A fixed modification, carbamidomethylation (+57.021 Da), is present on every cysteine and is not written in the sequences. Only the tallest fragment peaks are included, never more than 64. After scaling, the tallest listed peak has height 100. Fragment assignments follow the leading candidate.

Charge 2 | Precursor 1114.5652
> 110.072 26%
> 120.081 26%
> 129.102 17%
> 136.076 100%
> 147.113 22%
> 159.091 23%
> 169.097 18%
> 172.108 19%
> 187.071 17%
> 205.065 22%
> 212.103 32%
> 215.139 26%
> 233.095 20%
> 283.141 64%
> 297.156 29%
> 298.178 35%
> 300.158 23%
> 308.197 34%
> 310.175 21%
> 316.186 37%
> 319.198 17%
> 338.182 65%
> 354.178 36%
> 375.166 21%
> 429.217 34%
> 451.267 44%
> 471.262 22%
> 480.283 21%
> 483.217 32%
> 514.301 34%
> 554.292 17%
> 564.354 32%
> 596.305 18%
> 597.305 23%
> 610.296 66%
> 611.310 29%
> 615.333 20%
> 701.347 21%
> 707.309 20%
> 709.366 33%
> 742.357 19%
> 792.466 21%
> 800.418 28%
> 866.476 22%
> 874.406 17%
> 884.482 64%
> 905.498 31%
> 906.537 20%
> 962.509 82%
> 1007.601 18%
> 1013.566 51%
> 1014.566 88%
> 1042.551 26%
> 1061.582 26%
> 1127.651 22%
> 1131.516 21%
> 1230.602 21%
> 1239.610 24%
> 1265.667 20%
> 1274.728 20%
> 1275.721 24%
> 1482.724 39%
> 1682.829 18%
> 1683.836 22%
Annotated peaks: F immonium (120.081), y1-H2O (129.102), Y immonium (136.076), y1 (147.113), W immonium (159.091), b2 (215.139), b3-H2O (298.178), y2 (310.175), b3 (316.186), b4-H2O (429.217), y5 (610.296), y6 (709.366), y9 (962.509), y10 (1061.582), y12 (1265.667), y14 (1482.724), y16 (1682.829), y16 iso1 (1683.836)
Interpretation: TLTMVSLGCGFVGPVVGGWYK (prob. 99%)
Modified residues: only the fixed ones | Intensity explained: 33% | Bonds covered: 11 of 20 | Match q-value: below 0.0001 | Protein match: Mitochondrial inner membrane protein Mpv17 (Mpv17, P19258) | Organism: Mus musculus | Neutral mass: 2227.116 Da | Stretches of unproven order: T1-L2, M4-V5, S6-L7, G8-C9, G10-F11, G13-V15, G17-W19
Probably mixed in: SIHIILDLTPNYQGQNAWFLPAQADIVATK (3+, m/z 1113.26): y3 (319.198), b3 (338.182), b4 (451.267), b5 (564.354), b7 (792.466), y10 (1013.566)

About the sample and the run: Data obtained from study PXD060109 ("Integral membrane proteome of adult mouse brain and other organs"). Source species: Mus musculus. Sample conditions: genotype: wild type; material: kidney; extract: integral membrane fraction (carbonate-extracted); time: adult. Enzyme used for proteolysis: trypsin.